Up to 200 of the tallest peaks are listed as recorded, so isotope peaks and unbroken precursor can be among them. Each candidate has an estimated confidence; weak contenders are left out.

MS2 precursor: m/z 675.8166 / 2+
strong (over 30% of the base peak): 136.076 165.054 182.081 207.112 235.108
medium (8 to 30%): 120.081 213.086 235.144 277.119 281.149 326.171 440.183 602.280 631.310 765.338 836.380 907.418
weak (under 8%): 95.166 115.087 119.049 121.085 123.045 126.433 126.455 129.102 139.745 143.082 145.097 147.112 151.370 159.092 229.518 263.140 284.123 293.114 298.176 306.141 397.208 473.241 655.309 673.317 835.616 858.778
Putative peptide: AYAPDIFEYVY (firm)
Elemental formula: C67H87N11O19
Error: +0.5 ppm
Intensity explained: 75%
From protein: Amidophosphoribosyltransferase (SMACR_04380, A0A8S8ZJQ4)
Species: Sordaria macrospora
Measured neutral mass: 1349.619 Da
Order not shown by the fragments: A1-Y2, P4-I6, F7-E8
Fragment annotation: 136.076 immonium Y, 182.081 y1+, 207.112 a2+, 235.108 b2+, 120.081 immonium F, 326.171 internal PDI, 213.086 internal PD, 440.183 internal FEY, 602.280 internal PDIFE, 281.149 y2+, 907.418 b8+, 631.310 b6+, 277.119 internal FE, 306.141 b3+, 473.241 internal PDIF, 284.123 internal APD, 263.140 y2-H2O+, 397.208 internal APDI, 293.114 internal EY, 121.085 immonium F isotope

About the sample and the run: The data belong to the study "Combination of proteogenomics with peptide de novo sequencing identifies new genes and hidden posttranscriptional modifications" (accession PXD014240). organism=Sordaria macrospora. The sample: strain: R19027 (wild type); genotype: wild type; genome: PRJNA391581; material: mycelium; time: 7 days; medium: BMM liquid medium; method: trypsin digestion, pH 8. enzyme=trypsin.